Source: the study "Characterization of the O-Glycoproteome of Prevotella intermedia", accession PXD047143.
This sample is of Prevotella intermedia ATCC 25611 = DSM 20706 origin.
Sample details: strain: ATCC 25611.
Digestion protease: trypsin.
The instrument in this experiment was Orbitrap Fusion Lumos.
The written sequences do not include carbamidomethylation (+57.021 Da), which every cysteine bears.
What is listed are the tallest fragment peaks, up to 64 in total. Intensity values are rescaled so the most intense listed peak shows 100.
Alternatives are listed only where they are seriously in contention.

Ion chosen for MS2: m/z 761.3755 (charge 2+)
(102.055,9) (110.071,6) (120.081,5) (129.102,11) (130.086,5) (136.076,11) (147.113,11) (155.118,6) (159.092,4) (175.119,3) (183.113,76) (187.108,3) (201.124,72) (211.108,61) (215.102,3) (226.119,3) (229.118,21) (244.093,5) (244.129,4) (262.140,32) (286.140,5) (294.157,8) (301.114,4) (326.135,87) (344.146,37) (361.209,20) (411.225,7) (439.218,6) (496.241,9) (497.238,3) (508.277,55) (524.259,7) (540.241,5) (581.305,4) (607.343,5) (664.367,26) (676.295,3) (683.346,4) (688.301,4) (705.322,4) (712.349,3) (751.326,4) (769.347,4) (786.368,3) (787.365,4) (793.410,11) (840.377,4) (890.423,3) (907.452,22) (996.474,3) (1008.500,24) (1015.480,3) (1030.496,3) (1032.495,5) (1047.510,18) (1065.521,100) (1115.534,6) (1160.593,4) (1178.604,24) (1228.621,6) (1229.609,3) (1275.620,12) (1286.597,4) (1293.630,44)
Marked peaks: 102.055 (a1); 120.081 (imm F); 129.102 (y1-H2O); 130.086 (y1-NH3); 147.113 (y1); 187.108 (internal-VD-CO); 201.124 (a2); 211.108 (b2-H2O); 215.102 (internal-VD); 229.118 (b2); 244.093 (internal-NE); 244.129 (y2-H2O); 262.140 (y2); 286.140 (internal-DLG); 301.114 (internal-NEG); 326.135 (b3-H2O); 344.146 (b3); 361.209 (y3); 439.218 (b4-H2O); 496.241 (b5-H2O); 508.277 (y4); 524.259 (y10-H2O^2); 607.343 (y5); 664.367 (y6); 793.410 (y7); 840.377 (b8-H2O); 890.423 (y8-NH3); 907.452 (y8); 1008.500 (y9); 1047.510 (y10-H2O); 1065.521 (y10); 1160.593 (y11-H2O); 1178.604 (y11); 1275.620 (y12-H2O); 1293.630 (y12)
Peptide: [+42.0106]-SVDLGTNEGVFVDK (weak)
Neutral mass: 1520.736 Da